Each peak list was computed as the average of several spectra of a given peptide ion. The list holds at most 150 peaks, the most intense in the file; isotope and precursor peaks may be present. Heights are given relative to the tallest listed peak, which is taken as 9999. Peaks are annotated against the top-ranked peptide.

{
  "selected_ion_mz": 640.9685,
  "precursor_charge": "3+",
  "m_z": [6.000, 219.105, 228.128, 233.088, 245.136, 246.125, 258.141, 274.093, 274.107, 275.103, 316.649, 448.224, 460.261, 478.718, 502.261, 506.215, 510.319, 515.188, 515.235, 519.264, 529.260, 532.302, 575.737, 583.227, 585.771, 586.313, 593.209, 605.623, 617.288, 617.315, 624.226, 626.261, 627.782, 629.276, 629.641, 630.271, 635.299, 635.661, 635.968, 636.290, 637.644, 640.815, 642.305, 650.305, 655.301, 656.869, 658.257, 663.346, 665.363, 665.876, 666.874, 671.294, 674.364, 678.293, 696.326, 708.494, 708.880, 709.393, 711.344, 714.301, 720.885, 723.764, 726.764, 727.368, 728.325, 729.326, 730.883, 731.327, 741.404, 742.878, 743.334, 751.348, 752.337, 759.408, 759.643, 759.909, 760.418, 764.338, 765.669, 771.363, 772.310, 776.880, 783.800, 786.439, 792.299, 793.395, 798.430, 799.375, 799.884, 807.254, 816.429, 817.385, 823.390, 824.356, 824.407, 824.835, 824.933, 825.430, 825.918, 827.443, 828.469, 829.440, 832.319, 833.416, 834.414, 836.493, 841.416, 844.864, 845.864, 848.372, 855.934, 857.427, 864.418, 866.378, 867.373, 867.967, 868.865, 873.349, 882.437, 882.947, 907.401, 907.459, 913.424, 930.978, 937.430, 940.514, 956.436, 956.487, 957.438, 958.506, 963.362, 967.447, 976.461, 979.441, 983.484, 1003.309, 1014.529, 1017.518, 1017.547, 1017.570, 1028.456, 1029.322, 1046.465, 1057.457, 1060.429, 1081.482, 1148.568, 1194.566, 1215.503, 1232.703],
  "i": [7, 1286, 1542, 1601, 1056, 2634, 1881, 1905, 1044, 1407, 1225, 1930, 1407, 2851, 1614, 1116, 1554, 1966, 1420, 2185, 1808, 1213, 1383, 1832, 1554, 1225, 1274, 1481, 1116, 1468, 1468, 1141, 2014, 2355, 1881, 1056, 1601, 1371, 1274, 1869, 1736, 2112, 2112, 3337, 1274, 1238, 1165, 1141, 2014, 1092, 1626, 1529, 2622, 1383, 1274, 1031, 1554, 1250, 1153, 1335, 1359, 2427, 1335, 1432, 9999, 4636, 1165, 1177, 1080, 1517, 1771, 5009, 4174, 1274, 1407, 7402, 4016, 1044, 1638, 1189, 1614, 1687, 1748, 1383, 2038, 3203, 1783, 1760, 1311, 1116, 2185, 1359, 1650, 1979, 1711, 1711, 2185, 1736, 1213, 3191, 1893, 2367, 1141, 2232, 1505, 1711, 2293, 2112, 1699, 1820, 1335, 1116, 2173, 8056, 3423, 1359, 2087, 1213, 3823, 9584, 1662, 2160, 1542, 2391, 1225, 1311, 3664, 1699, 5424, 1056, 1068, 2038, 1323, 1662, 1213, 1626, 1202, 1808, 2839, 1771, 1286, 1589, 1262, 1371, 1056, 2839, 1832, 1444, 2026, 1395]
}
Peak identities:
| m/z | ion |
|---|---|
| 448.224 | y3 |
| 519.264 | y4 |
| 650.305 | y5 |
| 751.348 | y6 |
| 866.378 | y7 |
| 629.276 | b6 |
| 728.325 | b7 |
| 841.416 | b8 |
| 956.436 | b9 |
| 478.718 | b9²⁺ |
| 585.771 | b11²⁺ |
| 636.290 | b12²⁺ |
| 316.649 | y5-H2O²⁺ |
| 848.372 | y7-H2O |
| 823.390 | b8-H2O |
| 635.299 | prec-NH3³⁺ |
| 630.271 | b6 M+1 |
| 729.326 | b7 M+1 |
| 824.407 | b8-H2O M+1 |
| 867.373 | y7 M+1 |
Hits:
#1 YHGGVDVLDVDTMAWSR [0.99]
PTMs: none
Formula: C84H125N23O27S
Calculated monoisotopic mass: 1919.8836 Da
Intensity explained: 21%
Stretches of unproven order: Y1-D6, W15-R17

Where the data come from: Origin (species): Zea mays. The method of fragmentation was CID.